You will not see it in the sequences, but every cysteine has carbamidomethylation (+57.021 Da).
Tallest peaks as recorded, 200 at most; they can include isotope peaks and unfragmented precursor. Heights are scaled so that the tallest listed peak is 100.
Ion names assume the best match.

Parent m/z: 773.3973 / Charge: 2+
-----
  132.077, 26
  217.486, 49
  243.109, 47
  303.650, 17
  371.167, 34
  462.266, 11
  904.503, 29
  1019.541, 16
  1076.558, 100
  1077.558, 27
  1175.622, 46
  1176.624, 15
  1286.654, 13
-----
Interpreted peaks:
y4 462.266
y8 904.503
y9 +N[+0.9840] 1019.541
y10 +G 1076.558
y11 +V 1175.622
b2 +NQ 243.109
b3 +Q 371.167
y12-NH3 1286.654
y10+i 1077.558
y11+i 1176.624
Candidate sequences:
- NQQVGN[+0.9840]SEIITSVR - 90%
Calculated monoisotopic mass: 1544.7794 Da; Mass error: +0.4 ppm; Explained intensity: 79%; Backbone bonds with an ion: 6 of 13; Neutral mass: 1544.780 Da

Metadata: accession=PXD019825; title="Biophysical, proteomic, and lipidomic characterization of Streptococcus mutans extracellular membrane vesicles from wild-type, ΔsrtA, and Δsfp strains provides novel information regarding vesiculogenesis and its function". Sample: Streptococcus mutans serotype C. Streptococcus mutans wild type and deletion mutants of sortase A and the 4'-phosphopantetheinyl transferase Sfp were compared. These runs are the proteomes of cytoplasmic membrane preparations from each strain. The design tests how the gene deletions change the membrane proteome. Experimental condition: material: cytoplasmic membrane; medium: Terleckyj defined medium; genotype: sfp deletion. The proteins were cleaved with trypsin. Instrument: Q Exactive HF.